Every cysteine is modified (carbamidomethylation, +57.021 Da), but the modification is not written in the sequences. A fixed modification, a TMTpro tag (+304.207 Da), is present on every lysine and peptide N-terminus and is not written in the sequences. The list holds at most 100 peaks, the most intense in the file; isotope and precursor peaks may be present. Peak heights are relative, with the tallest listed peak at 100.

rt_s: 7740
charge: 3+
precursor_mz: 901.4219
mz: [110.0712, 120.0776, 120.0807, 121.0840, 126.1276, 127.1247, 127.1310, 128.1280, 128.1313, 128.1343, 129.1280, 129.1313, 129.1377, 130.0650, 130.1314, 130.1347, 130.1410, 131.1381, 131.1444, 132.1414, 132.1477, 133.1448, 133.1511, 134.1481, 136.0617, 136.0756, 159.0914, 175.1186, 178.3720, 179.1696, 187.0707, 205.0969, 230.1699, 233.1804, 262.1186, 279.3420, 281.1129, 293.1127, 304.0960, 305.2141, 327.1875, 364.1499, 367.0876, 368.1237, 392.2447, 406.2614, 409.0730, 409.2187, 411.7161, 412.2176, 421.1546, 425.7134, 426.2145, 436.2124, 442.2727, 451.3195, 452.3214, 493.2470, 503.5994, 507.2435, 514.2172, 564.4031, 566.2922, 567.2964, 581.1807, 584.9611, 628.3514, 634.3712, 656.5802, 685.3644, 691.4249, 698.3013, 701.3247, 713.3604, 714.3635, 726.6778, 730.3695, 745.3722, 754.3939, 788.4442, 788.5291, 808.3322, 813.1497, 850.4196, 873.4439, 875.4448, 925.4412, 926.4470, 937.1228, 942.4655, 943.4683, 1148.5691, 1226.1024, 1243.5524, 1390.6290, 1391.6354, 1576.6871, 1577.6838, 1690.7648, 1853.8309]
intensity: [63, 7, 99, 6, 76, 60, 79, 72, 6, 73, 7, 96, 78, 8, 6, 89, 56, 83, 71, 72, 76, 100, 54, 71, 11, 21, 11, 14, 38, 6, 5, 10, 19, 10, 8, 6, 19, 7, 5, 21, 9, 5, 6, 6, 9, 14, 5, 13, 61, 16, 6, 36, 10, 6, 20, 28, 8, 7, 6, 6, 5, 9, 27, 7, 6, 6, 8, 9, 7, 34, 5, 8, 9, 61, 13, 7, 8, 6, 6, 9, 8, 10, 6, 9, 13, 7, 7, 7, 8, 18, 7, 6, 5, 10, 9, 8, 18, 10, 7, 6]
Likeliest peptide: TCFHYLGEFGEDQIYEAYR (0.99)
Cleavages seen: 12 of 18
Protein: Marginal zone B- and B1-cell-specific protein (Mzb1, Q9D8I1)
Organism: Mus musculus
Precursor neutral mass: 2701.244 Da
Order not shown by the fragments: G7-E8, G10-D12, Q13-I14, Y15-E16, A17-Y18
What each peak is:
* 110.0712 = H immonium
* 120.0807 = F immonium
* 121.0840 = F immonium M+1
* 126.1276 = reporter
* 127.1247 = reporter
* 127.1310 = reporter
* 128.1280 = reporter
* 128.1313 = reporter
* 128.1343 = reporter
* 129.1280 = reporter
* 129.1313 = reporter
* 129.1377 = reporter
* 130.1314 = reporter
* 130.1347 = reporter
* 130.1410 = reporter
* 131.1381 = reporter
* 131.1444 = reporter
* 132.1414 = reporter
* 132.1477 = reporter
* 133.1448 = reporter
* 133.1511 = reporter
* 134.1481 = reporter
* 136.0756 = Y immonium
* 175.1186 = y1
* 187.0707 = int. GE
* 205.0969 = int. FG
* 293.1127 = int. YE
* 305.2141 = intact tag
* 364.1499 = int. YEA
* 406.2614 = b1
* 409.2187 = y3
* 425.7134 = b4(2+)
* 426.2145 = b4(2+) M+1
* 507.2435 = b5(2+)
* 566.2922 = b2
* 567.2964 = b2 M+1
* 685.3644 = a3
* 701.3247 = y5
* 713.3604 = b3
* 714.3635 = b3 M+1
* 850.4196 = b4
* 925.4412 = y7-NH3
* 926.4470 = y7-NH3 M+1
* 942.4655 = y7
* 943.4683 = y7 M+1
* 1243.5524 = y10
* 1390.6290 = y11
* 1391.6354 = y11 M+1
* 1576.6871 = y13
* 1577.6838 = y13 M+1

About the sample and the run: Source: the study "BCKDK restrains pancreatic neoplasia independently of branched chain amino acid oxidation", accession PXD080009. Organism: Mus musculus. Mouse pancreas tissue from a KRAS G12D PanIN model was analysed to study the role of BCKDK and BCKDH complex loss in pancreatic neoplasia. Phosphopeptides were enriched and quantified with TMT 16-plex labelling. Experimental condition: material: pancreas tissue; extract: phosphopeptide enrichment (Fe-NTA). For digestion, trypsin was used. Recorded with HCD fragmentation (instrument: Orbitrap Fusion Lumos).